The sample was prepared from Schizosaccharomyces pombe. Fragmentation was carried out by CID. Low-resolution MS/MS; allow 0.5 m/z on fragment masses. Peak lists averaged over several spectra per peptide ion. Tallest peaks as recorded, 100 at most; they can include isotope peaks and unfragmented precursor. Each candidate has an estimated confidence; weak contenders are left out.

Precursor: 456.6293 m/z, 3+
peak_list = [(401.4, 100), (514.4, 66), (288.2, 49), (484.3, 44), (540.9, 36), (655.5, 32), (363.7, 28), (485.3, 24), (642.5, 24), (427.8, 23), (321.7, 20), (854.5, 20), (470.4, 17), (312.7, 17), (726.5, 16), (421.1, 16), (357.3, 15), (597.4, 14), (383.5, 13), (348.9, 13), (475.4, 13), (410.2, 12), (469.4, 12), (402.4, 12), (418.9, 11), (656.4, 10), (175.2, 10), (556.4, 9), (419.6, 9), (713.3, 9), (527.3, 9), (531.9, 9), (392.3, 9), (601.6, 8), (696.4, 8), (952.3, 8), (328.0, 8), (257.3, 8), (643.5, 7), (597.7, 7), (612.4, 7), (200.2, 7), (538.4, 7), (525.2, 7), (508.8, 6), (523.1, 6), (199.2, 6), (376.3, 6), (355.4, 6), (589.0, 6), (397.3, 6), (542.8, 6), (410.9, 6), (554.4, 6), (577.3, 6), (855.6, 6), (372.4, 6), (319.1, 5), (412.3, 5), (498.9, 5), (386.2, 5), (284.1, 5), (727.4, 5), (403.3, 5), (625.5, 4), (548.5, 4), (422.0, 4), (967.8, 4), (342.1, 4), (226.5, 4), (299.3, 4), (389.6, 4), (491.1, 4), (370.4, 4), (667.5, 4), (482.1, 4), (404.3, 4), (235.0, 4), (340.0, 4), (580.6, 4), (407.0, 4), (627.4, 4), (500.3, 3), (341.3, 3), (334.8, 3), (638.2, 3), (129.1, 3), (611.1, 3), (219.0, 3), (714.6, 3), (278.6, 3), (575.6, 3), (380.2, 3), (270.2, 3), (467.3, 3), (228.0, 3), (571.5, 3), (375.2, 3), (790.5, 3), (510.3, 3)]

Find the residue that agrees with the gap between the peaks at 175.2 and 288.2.
A difference of 113.0 is observed; it matches leucine or isoleucine (L/I), residue mass 113.1.

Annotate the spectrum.
y3 at 401.4; y4 at 514.4; y2 at 288.2; b9^2+ at 484.3; b10^2+ at 540.9; b6 at 655.5; b7^2+ at 363.7; y5 at 642.5; b8^2+ at 427.8; y5^2+ at 321.7; b8 at 854.5; b7 at 726.5; y6^2+ at 357.3; b11^2+ at 597.4; b9-H2O^2+ at 475.4; b4 at 469.4; y3 M+1 at 402.4; b8-H2O^2+ at 418.9; b6 M+1 at 656.4; y1 at 175.2; b5 at 556.4; b10-H2O^2+ at 531.9; y5 M+1 at 643.5; b5-H2O at 538.4; b8 M+1 at 855.6; b7 M+1 at 727.4; y5-NH3 at 625.5

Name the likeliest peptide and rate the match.
KLNISVAQLLIR [0.99]

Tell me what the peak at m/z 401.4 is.
m/z 401.4 is y3: the last 3 residues (LIR), charge 1+.

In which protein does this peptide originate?
Uncharacterized oxidoreductase P32A8.02 (SPAP32A8.02, Q9C1X5), residues 215 to 226.